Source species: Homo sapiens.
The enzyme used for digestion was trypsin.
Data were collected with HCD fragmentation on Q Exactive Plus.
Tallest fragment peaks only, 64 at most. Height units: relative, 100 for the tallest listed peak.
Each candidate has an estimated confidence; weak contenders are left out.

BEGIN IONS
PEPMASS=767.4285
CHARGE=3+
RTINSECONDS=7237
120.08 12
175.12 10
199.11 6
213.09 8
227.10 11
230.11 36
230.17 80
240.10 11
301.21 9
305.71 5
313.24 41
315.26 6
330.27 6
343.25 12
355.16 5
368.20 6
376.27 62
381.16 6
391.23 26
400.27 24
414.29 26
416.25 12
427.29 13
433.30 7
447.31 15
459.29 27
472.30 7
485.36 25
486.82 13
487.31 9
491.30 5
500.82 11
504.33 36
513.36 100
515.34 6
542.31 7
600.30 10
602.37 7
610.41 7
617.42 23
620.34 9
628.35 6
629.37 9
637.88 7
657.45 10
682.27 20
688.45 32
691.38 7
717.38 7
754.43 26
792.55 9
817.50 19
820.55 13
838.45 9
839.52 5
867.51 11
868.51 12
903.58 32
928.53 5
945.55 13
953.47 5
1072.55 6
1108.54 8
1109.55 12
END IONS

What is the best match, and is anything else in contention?
* (+229.16)-LGLPPLT(+79.97)PEQQEALQK(+229.16) | 0.99

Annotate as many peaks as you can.
376.27 y1
504.33 y2
617.42 y3
688.45 y4
817.50 y5
945.55 y6
343.25 b1
400.27 b2
513.36 b3
610.41 b4
820.55 b6
487.31 y2-NH3
928.53 y6-NH3
903.58 b7-H3PO4
315.26 a1
485.36 a3
792.55 a6
199.11 int PE-CO
227.10 int PE
355.16 int PEQ
230.17 whole tag

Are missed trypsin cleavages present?
It has none.

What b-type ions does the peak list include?
b1, b2, b3, b4 and b6.